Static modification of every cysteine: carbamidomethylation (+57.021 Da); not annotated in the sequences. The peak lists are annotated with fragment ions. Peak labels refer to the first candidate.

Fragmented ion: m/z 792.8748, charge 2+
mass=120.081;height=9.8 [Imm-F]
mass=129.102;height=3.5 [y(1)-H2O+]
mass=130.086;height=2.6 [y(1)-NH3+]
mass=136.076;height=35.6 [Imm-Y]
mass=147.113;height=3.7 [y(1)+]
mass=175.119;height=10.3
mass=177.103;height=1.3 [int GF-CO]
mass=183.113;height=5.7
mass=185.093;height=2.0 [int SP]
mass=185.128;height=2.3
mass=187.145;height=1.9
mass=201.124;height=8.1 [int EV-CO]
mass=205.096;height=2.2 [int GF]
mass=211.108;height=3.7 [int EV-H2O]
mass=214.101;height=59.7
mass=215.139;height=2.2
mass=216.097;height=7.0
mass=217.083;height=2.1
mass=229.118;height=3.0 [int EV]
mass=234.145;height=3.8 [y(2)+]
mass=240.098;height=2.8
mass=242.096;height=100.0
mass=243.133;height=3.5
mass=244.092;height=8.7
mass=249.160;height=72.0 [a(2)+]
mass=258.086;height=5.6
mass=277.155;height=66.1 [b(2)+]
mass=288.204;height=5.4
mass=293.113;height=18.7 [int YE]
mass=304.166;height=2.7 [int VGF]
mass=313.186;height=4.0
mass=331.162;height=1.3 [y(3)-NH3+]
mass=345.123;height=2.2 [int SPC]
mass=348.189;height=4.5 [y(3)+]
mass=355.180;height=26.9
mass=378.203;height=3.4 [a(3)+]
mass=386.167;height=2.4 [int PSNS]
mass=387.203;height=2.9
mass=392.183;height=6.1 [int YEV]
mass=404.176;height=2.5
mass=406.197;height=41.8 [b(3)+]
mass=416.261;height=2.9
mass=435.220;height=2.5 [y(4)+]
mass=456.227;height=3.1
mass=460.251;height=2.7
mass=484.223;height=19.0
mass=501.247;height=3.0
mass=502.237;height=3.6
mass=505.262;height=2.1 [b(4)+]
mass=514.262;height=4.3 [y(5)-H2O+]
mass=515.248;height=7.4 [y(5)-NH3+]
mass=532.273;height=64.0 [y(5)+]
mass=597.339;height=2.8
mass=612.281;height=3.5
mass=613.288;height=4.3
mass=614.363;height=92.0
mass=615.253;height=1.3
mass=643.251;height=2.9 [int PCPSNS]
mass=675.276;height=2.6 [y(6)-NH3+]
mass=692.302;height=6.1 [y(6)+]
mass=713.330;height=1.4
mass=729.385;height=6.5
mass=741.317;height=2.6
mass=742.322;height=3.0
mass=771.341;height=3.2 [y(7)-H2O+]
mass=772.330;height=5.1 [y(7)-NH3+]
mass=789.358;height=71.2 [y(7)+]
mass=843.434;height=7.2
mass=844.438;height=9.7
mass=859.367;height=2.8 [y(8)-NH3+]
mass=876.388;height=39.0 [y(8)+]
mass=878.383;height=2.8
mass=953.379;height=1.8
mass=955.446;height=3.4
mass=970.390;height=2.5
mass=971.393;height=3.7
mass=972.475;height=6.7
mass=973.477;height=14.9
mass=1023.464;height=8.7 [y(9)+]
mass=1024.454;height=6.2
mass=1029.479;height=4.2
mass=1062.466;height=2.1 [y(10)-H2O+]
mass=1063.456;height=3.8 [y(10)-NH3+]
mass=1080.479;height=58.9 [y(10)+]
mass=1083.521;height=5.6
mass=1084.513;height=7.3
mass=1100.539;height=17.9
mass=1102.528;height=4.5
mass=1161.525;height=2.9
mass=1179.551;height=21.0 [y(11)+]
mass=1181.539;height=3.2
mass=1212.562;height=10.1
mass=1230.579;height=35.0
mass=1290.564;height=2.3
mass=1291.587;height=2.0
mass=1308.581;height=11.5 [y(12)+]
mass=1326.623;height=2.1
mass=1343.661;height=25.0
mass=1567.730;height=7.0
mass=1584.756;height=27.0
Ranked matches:
1. LYEVGFSPCPSNSK 99%
Modified residues: only the fixed ones
Calculated monoisotopic mass: 1583.7290 Da
Precursor mass error: +3.8 ppm
Share of listed intensity explained: 50%
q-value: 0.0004
From protein: Glycylpeptide N-tetradecanoyltransferase (SMACR_07452, A0A8S8ZCQ8)
Taxon: Sordaria macrospora
Neutral mass: 1583.735 Da
Order not fixed by the main ion series: L1-Y2

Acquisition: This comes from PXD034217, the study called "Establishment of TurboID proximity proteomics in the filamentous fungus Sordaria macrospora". Species sampled: Sordaria macrospora. The sample: material: mycelium; medium: Sordaria Westergaard's medium with 50 nM biotin and 40 mg/L arginine; time: 4 days growth; treatment: biotin boost 10 µM, 30 min; extract: biotin affinity purification (Strep-Tactin). The proteins had been digested by trypsin. MS instrument: Q Exactive HF. Peaks come from MaxQuant's processed lists, in which most multiply charged fragments are given as 1+.